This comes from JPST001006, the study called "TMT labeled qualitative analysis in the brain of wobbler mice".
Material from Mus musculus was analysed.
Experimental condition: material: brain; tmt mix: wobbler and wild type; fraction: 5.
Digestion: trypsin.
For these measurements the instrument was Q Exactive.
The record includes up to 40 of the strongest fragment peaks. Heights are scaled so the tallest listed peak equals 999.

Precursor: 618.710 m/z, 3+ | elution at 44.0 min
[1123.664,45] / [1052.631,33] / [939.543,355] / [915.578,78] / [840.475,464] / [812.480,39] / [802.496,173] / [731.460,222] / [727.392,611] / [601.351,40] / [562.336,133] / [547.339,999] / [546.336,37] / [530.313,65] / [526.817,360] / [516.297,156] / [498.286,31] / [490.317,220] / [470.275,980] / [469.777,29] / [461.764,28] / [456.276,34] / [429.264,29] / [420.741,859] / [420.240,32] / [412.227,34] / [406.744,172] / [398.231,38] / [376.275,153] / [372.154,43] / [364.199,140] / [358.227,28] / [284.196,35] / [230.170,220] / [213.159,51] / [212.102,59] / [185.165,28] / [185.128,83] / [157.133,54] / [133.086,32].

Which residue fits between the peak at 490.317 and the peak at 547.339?
The difference is 57.022, which corresponds to glycine (G), residue mass 57.021.

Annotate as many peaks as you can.
| m/z | ion |
|---|---|
| 376.275 | y1 +K(tmt) |
| 490.317 | y2 +N |
| 547.339 | y3 +G |
| 731.460 | y5 +LA |
| 802.496 | y6 +A |
| 915.578 | y7 +I |
| 358.227 | b1 +(tmt)-Q |
| 429.264 | b2 +A |
| 516.297 | b3 +S |
| 727.392 | b5 +PN |
| 840.475 | b6 +I |
| 939.543 | b7 +V |
| 1052.631 | b8 +I |
| 1123.664 | b9 +A |
| 530.313 | y3-NH3 |
| 601.351 | y4-NH3 |
| 498.286 | b3-H2O |
| 812.480 | a6 |
| 157.133 | internal IA-CO |
| 185.128 | internal IA |
| 185.165 | internal IV-CO |
| 212.102 | internal PN |
| 213.159 | internal IV |
| 284.196 | internal VIA |
| 230.170 | tag ion |

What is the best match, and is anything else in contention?
(tmt)-QASPNIVIALAGNK(tmt), almost certain